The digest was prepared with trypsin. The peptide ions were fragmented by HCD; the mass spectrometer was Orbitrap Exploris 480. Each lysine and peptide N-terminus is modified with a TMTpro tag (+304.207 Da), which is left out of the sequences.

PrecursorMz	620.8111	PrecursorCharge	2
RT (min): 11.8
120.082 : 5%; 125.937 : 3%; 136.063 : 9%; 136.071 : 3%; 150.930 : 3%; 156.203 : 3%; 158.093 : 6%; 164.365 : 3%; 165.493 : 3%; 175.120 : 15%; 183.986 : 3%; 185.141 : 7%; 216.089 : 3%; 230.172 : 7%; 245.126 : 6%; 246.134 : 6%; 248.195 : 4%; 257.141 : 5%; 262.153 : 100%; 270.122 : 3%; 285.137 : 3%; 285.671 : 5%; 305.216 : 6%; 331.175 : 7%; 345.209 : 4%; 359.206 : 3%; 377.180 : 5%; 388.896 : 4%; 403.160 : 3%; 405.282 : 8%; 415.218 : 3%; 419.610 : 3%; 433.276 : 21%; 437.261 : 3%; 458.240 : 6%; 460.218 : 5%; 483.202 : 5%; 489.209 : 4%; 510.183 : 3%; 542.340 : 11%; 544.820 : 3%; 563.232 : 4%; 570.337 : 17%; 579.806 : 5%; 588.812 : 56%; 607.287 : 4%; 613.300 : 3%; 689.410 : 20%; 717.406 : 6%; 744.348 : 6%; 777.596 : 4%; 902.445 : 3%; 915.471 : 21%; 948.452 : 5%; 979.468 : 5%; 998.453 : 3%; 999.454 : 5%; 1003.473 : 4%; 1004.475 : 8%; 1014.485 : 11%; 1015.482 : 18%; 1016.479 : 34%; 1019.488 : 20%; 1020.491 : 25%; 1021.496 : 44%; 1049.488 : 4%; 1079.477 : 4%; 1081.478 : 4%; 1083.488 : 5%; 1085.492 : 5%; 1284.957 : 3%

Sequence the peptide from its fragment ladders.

The 2+ precursor at m/z 620.8111 corresponds to a neutral mass of 1239.608 Da.

The y-ion series, read from the C-terminus, with a start of 19.018 (water plus a proton):
y1 175.120: +156.102 = R
y2 262.153: +87.033 = S
y3 377.180: +115.027 = D
Last y ion to whole peptide (MH+): 863.43 = a gap of unknown composition

b ladder (N-terminus first), start = proton (1.007):
b1 433.276: +432.269 = Q with the terminal +304.21
b2 570.337: +137.061 = H
b3 717.406: +147.069 = F
b5 979.468: +262.062 = a gap (could be D + M(+15.99), or M + M, in either order)
From the end of the b ladder to the whole peptide (MH+, less water): 243.14 = a gap (could be R + S, in either order)

Across the two ladders, b 717.406 to the complement of y 377.180: 147.04 = M(+15.99)

The match is the peptide QHFM(+15.99)DSR. Its calculated mass is 1239.599 Da.

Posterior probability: 99%
Ions assigned:
* 120.082 = imm. F
* 158.093 = y1-NH3
* 175.120 = y1
* 245.126 = y2-NH3
* 262.153 = y2
* 305.216 = intact tag
* 377.180 = y3
* 405.282 = a1
* 433.276 = b1
* 460.218 = y4-CH4SO
* 542.340 = a2
* 570.337 = b2
* 588.812 = p-CH4SO++
* 607.287 = y5-CH4SO
* 689.410 = a3
* 717.406 = b3
* 744.348 = y6-CH4SO
* 915.471 = b5-CH4SO
* 979.468 = b5